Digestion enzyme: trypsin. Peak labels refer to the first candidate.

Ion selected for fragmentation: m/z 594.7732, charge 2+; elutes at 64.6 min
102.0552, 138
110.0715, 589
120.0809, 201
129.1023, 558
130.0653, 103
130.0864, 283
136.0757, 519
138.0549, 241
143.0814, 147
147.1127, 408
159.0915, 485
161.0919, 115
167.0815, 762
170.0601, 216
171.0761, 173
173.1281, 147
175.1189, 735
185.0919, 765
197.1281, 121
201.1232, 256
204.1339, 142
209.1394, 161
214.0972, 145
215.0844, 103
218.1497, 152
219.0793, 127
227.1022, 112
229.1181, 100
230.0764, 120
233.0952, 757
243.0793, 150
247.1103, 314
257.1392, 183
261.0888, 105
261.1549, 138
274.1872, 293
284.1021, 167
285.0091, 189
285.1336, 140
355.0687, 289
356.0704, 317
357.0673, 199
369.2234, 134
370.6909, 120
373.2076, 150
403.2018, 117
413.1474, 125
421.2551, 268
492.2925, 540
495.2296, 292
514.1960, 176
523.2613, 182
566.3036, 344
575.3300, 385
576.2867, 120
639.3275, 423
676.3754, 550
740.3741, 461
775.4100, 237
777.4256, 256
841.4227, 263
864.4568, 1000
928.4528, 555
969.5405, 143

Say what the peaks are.
a1 (102.0552); immonium F (120.0809); y1 (175.1189); a2 (233.0952); b2-H2O (243.0793); b2 (261.0888); y2 (274.1872); y6++ (370.6909); y3 (421.2551); y4 (492.2925); y5-CH4SO (575.3300); y5 (639.3275); y6-CH4SO (676.3754); y6 (740.3741); y7-CH4SO (777.4256); y7 (841.4227); y8-CH4SO (864.4568); y8 (928.4528)

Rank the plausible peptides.
EMSTTM(+15.99)AFVR (confidence 0.99)

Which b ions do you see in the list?
b2.

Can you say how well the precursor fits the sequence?
By calculation the m/z is 594.7730, which means an error of +0.3 ppm.

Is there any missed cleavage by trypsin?
None.